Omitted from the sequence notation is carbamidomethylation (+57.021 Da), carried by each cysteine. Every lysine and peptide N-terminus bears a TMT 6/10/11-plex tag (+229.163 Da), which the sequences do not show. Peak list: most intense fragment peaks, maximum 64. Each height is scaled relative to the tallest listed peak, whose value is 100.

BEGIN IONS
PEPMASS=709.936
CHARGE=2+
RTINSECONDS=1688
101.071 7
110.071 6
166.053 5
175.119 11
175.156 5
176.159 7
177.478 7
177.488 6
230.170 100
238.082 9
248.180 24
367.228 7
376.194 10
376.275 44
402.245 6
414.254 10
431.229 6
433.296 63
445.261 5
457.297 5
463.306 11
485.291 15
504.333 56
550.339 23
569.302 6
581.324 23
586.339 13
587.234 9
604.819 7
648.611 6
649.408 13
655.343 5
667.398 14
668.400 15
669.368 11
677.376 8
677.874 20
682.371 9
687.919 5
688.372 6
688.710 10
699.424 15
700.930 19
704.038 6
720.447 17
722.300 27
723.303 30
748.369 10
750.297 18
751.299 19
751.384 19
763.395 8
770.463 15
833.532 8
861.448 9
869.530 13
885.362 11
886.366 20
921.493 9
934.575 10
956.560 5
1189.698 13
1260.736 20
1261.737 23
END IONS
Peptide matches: {"PSATLAVSSK": "99%"}
PTMs: only the fixed ones; Molecular formula: C57[13C]8H113N13[15N]2O19; Monoisotopic mass: 1417.8546 Da; Share of listed intensity explained: 34%; Bond coverage: 8 of 9; Observed mass: 1417.857 Da
Labelled peaks: [(230.170, "intact tag"), (376.275, "y1"), (414.254, "b2"), (457.297, "a3"), (463.306, "y2"), (485.291, "b3"), (550.339, "y3"), (586.339, "b4"), (649.408, "y4"), (699.424, "b5"), (700.930, "parent-H2O^2+"), (720.447, "y5"), (770.463, "b6"), (833.532, "y6"), (869.530, "b7"), (934.575, "y7"), (956.560, "b8")]

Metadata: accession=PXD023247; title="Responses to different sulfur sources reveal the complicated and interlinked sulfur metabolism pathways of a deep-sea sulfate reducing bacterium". Species sampled: Oceanidesulfovibrio marinus. Sample conditions: run type: fraction series; strain: CS1; material: cells. Enzymatic digestion was performed using trypsin. Recorded with HCD fragmentation (instrument: Q Exactive Plus).